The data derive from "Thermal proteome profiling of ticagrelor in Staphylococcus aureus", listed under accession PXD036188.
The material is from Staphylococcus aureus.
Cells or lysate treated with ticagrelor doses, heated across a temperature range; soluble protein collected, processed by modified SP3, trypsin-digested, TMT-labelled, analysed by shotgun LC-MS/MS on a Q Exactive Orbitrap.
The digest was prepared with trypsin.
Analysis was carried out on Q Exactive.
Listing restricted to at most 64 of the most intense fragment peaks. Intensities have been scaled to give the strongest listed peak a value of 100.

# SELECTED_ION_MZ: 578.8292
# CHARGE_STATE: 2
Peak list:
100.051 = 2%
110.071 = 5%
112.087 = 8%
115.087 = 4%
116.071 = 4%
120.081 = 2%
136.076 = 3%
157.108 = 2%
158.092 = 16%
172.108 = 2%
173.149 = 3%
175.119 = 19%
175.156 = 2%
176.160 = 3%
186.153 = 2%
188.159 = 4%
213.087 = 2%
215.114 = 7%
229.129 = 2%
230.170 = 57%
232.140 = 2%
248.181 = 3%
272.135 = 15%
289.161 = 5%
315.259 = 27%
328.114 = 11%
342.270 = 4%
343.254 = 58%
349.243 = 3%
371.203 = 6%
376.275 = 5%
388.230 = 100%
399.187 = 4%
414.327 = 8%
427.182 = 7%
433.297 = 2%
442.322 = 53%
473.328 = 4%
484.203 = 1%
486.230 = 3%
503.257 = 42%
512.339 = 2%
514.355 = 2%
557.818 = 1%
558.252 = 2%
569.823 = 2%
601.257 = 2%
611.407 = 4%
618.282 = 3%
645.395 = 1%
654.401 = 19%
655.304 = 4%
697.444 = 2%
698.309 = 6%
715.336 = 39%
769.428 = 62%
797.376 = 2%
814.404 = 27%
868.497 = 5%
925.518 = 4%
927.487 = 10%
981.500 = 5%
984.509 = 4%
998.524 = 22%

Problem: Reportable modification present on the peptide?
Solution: Yes. On the peptide: a TMT 6/10/11-plex tag on the N-terminus.

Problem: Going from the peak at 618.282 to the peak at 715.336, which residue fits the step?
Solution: Between the peaks lies a gap of 97.054, matching proline (P), for which the residue mass is 97.053.

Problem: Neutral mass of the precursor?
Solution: Result 1155.644 Da; calc: (m/z − 1.00728) × 2.

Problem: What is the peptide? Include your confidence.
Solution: [+229.1629]-IVPDDVGGR
Chance of being right: 99%

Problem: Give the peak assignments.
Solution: y1 175.119, y2 232.140, y3 289.161, y4 388.230, y5 503.257, y6 618.282, y7 715.336, y8 814.404, b1 343.254, b2 442.322, b4 654.401, b5 769.428, b6 868.497, b7 925.518, y1-H2O 157.108, y1-NH3 158.092, y2-NH3 215.114, y3-NH3 272.135, y4-NH3 371.203, y5-NH3 486.230, y6-NH3 601.257, y7-NH3 698.309, y8-NH3 797.376, a1 315.259, a2 414.327, precursor-H2O++ 569.823, int. PD 213.087, int. PDD 328.114, int. VPDD 427.182, int. PDDVG 484.203, imm R-NH3 112.087, whole tag 230.170

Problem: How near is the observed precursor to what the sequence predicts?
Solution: Error -1.1 ppm vs. calculated m/z 578.8298.

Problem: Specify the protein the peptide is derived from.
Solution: Glucose-6-phosphate isomerase (pgi, P64194), residues 194 to 202.

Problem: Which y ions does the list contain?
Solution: y1, y2, y3, y4, y5, y6, y7 and y8.

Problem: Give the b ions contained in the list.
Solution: b1, b2, b4, b5, b6 and b7.